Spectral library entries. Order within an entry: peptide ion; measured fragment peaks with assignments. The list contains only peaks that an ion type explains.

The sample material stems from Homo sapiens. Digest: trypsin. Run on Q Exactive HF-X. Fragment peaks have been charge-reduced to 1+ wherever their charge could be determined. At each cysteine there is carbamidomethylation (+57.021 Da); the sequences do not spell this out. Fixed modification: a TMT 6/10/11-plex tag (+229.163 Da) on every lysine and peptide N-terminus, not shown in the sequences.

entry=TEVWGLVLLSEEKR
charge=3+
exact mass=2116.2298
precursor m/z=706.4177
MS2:
- 102.06[6%] = imm(E)
- 159.09[20%] = imm(W)
- 175.12[41%] = y1
- 201.12[7%] = LS internal
- 230.17[100%] = tag ion
- 244.11[6%] = WG internal
- 303.22[10%] = a1
- 357.19[6%] = WGL internal
- 432.27[9%] = a2
- 460.26[48%] = b2
- 531.34[10%] = a3
- 532.38[42%] = y2
- 559.33[39%] = b3
- 644.40[6%] = y3-NH3
- 661.43[22%] = y3
- 717.42[7%] = a4
- 745.41[16%] = b4
- 802.43[86%] = b5
- 860.47[17%] = y5-NH3
- 877.50[25%] = y5
- 887.52[11%] = a6
- 915.52[56%] = b6
- 973.56[15%] = y6-NH3
- 990.58[32%] = y6
- 1014.59[34%] = b7
- 1086.64[9%] = y7-NH3
- 1103.66[41%] = y7
- 1127.67[13%] = b8
- 1202.73[22%] = y8
- 1372.84[36%] = y10
- 1787.04[8%] = y13
How sure: almost certain